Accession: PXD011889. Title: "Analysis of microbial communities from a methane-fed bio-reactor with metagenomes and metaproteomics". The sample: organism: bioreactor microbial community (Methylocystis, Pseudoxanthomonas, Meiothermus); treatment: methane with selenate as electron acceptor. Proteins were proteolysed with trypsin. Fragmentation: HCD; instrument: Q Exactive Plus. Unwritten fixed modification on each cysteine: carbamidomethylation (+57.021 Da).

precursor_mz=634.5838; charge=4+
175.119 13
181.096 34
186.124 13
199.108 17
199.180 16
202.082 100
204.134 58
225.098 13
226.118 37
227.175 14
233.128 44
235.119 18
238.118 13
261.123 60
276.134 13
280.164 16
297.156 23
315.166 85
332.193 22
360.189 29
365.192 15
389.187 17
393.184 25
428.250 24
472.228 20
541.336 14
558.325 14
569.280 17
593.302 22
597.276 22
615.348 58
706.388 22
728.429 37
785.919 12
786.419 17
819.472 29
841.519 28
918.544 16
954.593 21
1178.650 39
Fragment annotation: y(2)-18 at 186.124; y(2) at 204.134; b(3) at 226.118; int. GAF at 276.134; b(4) at 297.156; y(3)-17 at 315.166; y(3) at 332.193; int. PYV at 360.189; y(5) at 593.302; int. PGAFSH at 597.276; y(6) at 706.388; y(14)^2 at 785.919; y(14)^2 M+1 at 786.419; y(7) at 819.472; y(8) at 918.544; y(10) at 1178.650
Best candidate: APGAFSHPTVPSAHPYVLLNFQGK (highly likely)
Modified residues: none; Elemental formula: C119H175N31O31; Monoisotopic mass: 2534.3070 Da; Precursor mass error: -0.4 ppm; Intensity explained: 41%; Backbone bonds with an ion: 10 of 23; Residues the ladder does not order: A1-G3, F5-V10, P11-H14, P15-Y16, N20-F21, G23-K24